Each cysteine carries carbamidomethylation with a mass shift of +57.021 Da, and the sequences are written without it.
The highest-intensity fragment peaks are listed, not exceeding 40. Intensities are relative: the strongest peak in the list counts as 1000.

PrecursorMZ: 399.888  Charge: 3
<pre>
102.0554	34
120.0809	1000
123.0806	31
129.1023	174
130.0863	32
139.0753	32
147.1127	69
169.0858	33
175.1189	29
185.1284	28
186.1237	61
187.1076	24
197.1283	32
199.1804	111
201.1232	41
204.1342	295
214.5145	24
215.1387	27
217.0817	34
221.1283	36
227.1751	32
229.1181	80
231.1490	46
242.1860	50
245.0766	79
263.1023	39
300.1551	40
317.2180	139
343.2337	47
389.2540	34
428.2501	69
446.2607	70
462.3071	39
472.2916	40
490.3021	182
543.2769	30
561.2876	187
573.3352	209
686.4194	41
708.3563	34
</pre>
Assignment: KLTFFDEIGK (0.99)
Calculated monoisotopic mass: 1196.6441 Da
Explained intensity: 78%
Bonds covered: 8 of 9
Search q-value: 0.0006
Neutral mass: 1196.642 Da
Marked peaks:
<pre>
102.0554	34 = imm(E)
120.0809	1000 = imm(F)
123.0806	31 = unknown
129.1023	174 = y1-18
130.0863	32 = y1-17
139.0753	32 = unknown
147.1127	69 = y1
169.0858	33 = unknown
175.1189	29 = unknown
185.1284	28 = unknown
186.1237	61 = y2-18
187.1076	24 = y2-17
197.1283	32 = int LT-18
199.1804	111 = unknown
201.1232	41 = unknown
204.1342	295 = y2
214.5145	24 = unknown
215.1387	27 = int LT
217.0817	34 = int DE-28
221.1283	36 = unknown
227.1751	32 = unknown
229.1181	80 = unknown
231.1490	46 = unknown
242.1860	50 = b2
245.0766	79 = int DE
263.1023	39 = int FD
300.1551	40 = int EIG
317.2180	139 = y3
343.2337	47 = b3
389.2540	34 = unknown
428.2501	69 = y4-18
446.2607	70 = y4
462.3071	39 = a4
472.2916	40 = b4-18
490.3021	182 = b4
543.2769	30 = y5-18
561.2876	187 = y5
573.3352	209 = unknown
686.4194	41 = unknown
708.3563	34 = y6
</pre>

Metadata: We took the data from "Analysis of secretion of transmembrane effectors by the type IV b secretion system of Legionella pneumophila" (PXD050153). Source species: Legionella pneumophila. Proteins were digested with trypsin. The measurements used Q Exactive as the mass spectrometer and HCD for fragmentation.